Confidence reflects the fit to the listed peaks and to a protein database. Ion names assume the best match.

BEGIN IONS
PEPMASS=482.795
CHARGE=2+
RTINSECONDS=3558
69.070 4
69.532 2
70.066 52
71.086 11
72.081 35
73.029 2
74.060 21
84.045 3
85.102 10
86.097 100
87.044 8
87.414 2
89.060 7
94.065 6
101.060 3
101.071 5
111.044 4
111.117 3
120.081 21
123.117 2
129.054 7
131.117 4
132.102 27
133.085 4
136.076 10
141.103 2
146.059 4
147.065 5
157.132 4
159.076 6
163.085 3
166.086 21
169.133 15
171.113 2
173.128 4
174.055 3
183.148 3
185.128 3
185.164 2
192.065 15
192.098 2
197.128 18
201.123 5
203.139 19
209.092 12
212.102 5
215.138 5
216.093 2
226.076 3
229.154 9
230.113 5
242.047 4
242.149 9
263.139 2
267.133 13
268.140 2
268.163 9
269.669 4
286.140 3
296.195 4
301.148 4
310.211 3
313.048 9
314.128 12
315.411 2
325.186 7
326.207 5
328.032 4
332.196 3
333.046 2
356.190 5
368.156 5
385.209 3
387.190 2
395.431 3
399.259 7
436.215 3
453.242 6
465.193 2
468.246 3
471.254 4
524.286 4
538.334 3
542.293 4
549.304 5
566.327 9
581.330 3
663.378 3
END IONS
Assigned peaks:
ion	m/z
immonium P	70.066
immonium V	72.081
immonium Q-NH3	84.045
immonium L/I	86.097
immonium Q	101.071
y1+	132.102
y2-H2O+	185.128
y2+	203.139
b2+	242.149
internal-PVA	268.163
internal-LPV	310.211
internal-NPL	325.186
b3+	356.190
y4+	399.259
b4-NH3+	436.215
b4+	453.242
a5+	538.334
b5-NH3+	549.304
b5+	566.327
b6+	663.378
Sequence: LQNPLPVAL (near certain, 99%)
Modifications: none; Monoisotopic mass: 963.5753 Da; Explained intensity: 44%; Bonds covered: 7 of 8; Protein: Protein-glutamine gamma-glutamyltransferase 2 (TGM2, P21980); Taxon: Homo sapiens; Precursor neutral mass: 963.575 Da; Stretches of unproven order: L1-Q2

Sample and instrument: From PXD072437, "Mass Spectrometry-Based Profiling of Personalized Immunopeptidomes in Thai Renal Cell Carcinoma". organism=Homo sapiens. Conditions of this sample: material: kidney tumour tissue; clinical group: renal cell carcinoma; extract: HLA class I immunopeptides (W6/32 immunoprecipitation); fraction: 6. The samples were not digested with a protease. MS/MS acquired on Q Exactive HF.